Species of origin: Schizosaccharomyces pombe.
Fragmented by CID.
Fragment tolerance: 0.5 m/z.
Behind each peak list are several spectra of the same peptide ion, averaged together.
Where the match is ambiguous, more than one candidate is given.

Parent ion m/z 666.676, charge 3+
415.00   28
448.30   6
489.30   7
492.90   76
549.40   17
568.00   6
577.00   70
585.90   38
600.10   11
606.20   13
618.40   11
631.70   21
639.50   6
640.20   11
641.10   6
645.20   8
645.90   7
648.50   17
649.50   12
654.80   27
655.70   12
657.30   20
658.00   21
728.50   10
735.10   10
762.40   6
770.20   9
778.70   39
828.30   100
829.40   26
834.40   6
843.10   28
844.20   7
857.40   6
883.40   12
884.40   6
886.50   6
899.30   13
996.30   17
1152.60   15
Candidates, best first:
#1 EAIESEELLRPIEGGAER: 99%
Calculated mass: 1997.0065 Da
Matched intensity: 68%
Species: Schizosaccharomyces pombe
Stretches of unproven order: E1-A2, P11-I12, G14-R18
Fragment ions: y8++ or y4-NH3 = 415.00; y5 = 489.30; y9++ = 492.90; y10++ = 549.40; b10-H2O++ = 577.00; b10++ = 585.90; y16+++ or y6-H2O = 600.10; y11++ = 606.20; y6 = 618.40; y13++ = 735.10; y14++ = 778.70; y8 = 828.30; y8 M+1 = 829.40; y15++ = 843.10; b8-H2O = 883.40; b8-H2O M+1 = 884.40; y16++ = 899.30; b10-H2O = 1152.60